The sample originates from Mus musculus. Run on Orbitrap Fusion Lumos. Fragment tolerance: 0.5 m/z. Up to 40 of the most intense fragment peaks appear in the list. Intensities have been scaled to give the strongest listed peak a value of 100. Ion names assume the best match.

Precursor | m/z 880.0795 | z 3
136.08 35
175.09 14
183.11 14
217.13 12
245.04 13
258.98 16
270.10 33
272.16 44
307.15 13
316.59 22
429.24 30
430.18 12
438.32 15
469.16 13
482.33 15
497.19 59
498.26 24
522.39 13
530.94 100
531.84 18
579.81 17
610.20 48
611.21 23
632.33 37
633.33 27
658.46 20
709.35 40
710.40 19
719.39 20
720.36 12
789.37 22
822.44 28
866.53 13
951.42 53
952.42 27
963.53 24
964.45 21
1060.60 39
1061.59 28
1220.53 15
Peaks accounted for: 175.09 = y1+, 272.16 = y2+, 438.32 = y4-H3PO4+, 469.16 = a4+, 482.33 = y9-H3PO4++, 497.19 = b4+, 498.26 = b4+ M+1, 530.94 = y10-H3PO4++, 579.81 = y10++, 610.20 = b5+, 611.21 = b5+ M+1, 632.33 = y6-H3PO4+, 633.33 = y5+, 658.46 = b12-H2O++, 709.35 = b6+, 710.40 = b6+ M+1, 719.39 = y7-H3PO4+, 720.36 = y7-H3PO4+ M+1, 789.37 = b14++, 822.44 = b7+, 866.53 = y8-H3PO4+, 951.42 = b8+, 952.42 = b8+ M+1, 963.53 = y9-H3PO4+, 964.45 = y8+, 1060.60 = y10-H3PO4+, 1220.53 = b11+
Peptide call: DDEHIVLEPGDLFPPFSPPPS[Phospho]PR
Confidence: 99%
Other candidates: none
Modified residues: phosphorylation on S21
Molecular formula: C118H173N28O39P
Explained intensity: 75%
Bonds covered: 12 of 22
From protein: Transmembrane protein 94 (Tmem94, Q7TSH8)
Position in protein: 205-227
Observed mass: 2637.217 Da